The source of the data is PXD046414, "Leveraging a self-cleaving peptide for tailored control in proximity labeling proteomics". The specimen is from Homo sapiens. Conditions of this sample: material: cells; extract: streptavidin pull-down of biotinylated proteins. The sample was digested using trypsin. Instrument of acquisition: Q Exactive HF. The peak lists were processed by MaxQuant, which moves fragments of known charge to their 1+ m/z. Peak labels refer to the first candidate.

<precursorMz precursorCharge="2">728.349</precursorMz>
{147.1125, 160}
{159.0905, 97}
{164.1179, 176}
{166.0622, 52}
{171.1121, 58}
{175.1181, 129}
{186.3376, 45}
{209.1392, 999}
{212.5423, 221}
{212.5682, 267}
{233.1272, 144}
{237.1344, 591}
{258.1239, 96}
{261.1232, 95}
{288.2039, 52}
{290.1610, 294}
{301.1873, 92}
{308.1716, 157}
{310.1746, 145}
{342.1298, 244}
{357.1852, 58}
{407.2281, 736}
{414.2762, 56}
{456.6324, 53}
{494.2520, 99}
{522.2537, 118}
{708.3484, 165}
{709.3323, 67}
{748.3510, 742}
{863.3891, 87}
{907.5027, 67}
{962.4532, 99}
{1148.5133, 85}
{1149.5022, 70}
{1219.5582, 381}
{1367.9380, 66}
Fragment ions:
147.1125 → y1
310.1746 → y2
407.2281 → y3
522.2537 → y4
748.3510 → y6
863.3891 → y7
962.4532 → y8
1148.5133 → y9
1219.5582 → y10
237.1344 → b2
308.1716 → b3
494.2520 → b4
708.3484 → b6
290.1610 → b3-H2O
209.1392 → a2
171.1121 → int VA
233.1272 → int PY-CO
258.1239 → int AW
261.1232 → int PY
342.1298 → int DPE
159.0905 → W immonium
Possible peptides: {"HVAWVDPEDPYK": "99%"}
Modifications: none | Chemical formula: C68H94N16O20 | Calculated mass: 1454.6830 Da | Cleavages seen: 9 of 11 | Organism: Homo sapiens | Neutral mass: 1454.683 Da